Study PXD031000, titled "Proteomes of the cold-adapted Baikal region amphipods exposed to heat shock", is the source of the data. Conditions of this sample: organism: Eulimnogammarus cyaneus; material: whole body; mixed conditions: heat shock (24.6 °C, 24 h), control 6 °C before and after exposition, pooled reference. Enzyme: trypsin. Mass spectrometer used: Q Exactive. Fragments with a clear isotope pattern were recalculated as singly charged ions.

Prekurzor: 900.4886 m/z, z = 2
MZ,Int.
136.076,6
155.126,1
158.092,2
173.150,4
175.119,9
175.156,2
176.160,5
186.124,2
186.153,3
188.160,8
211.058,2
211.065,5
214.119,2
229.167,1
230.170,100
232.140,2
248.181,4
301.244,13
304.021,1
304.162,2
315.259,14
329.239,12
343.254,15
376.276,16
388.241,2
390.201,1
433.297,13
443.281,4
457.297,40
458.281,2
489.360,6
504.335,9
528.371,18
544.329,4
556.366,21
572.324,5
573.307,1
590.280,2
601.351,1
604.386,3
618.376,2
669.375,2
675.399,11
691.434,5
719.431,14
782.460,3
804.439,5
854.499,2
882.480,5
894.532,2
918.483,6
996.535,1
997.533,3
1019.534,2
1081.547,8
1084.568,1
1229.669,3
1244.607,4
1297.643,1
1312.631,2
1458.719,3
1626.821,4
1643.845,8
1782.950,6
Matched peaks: {"376.276": "y1", "433.297": "y2", "675.399": "y5", "804.439": "y6", "918.483": "y7", "1081.547": "y8", "1244.607": "y9", "343.254": "b1", "457.297": "b2", "556.366": "b3", "719.431": "b4", "996.535": "b6", "315.259": "a1", "528.371": "a3", "691.434": "a4", "186.124": "int NV-CO", "214.119": "int NV", "136.076": "immonium Y", "230.170": "intact tag"}
Match: (+229.16)-INVYYNEANGGK(+229.16)
Posterior probability: 0.99
Close rivals: none in contention
PTMs: a TMT 6/10/11-plex tag on the N-terminus and a TMT 6/10/11-plex tag on K12 | Chemical formula: C75[13C]8H128N18[15N]2O24 | Backbone bonds with an ion: 9 of 11 | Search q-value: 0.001 | Measured neutral mass: 1798.963 Da